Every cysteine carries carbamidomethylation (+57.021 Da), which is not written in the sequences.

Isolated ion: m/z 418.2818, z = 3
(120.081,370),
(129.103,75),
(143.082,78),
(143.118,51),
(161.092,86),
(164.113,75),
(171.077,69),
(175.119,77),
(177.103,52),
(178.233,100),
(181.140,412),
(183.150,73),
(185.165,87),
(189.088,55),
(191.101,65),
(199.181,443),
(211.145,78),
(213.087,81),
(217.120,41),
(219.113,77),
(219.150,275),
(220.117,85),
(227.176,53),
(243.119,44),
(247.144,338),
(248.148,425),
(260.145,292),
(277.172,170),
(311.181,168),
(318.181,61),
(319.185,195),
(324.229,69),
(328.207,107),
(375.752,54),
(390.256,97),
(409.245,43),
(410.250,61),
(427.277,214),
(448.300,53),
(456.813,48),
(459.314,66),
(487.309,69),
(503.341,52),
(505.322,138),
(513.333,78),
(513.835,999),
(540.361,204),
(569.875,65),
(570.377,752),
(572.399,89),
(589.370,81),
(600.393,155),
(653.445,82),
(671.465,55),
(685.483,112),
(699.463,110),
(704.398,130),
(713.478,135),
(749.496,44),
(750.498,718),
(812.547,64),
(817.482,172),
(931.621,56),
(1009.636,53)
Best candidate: LINR[+6.0201]PIIVFR[+6.0201] (confidence 0.99)
Modified residues: a heavy SILAC label on R4 and a heavy SILAC label on R10; Molecular formula: C47[13C]12H101N17O12; Mass error: +1.4 ppm; Bonds covered: 9 of 9; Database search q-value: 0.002
Peak annotations: y1 at 181.140 | y2 at 328.207 | y3 at 427.277 | y4 at 540.361 | y5 at 653.445 | y6 at 750.498 | y6++ at 375.752 | y7++ at 456.813 | y8++ at 513.835 | y9++ at 570.377 | b2 at 227.176 | b4 at 503.341 | b5 at 600.393 | b6 at 713.478 | y1-NH3 at 164.113 | y2-NH3 at 311.181 | y3-NH3 at 410.250 | y7-NH3++ at 448.300 | y8-NH3 at 1009.636 | y8-NH3++ at 505.322 | a2 at 199.181 | a5 at 572.399 | a6 at 685.483 | internal-PI-CO at 183.150 | internal-PI at 211.145 | internal-VF-CO at 219.150 | internal-VF at 247.144 | internal-NR[+6.0201] at 277.172 | internal-PII at 324.229 | internal-INR[+6.0201] at 390.256 | internal-INR[+6.0201]P at 487.309 | imm. F at 120.081

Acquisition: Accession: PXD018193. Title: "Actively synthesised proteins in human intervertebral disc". Organism(s): Homo sapiens. Sample conditions: material: nucleus pulposus; clinical group: adolescent idiopathic scoliosis (young, non-degenerated); treatment: ex vivo explant culture with heavy arginine and lysine in hypoxia (1% oxygen); time: 7 days; medium: arginine- and lysine-free alpha-MEM with 10% dialysed FBS, Arg6 and Lys4. Digest: trypsin. Tandem mass spectra were obtained on Orbitrap Fusion Lumos by means of HCD fragmentation.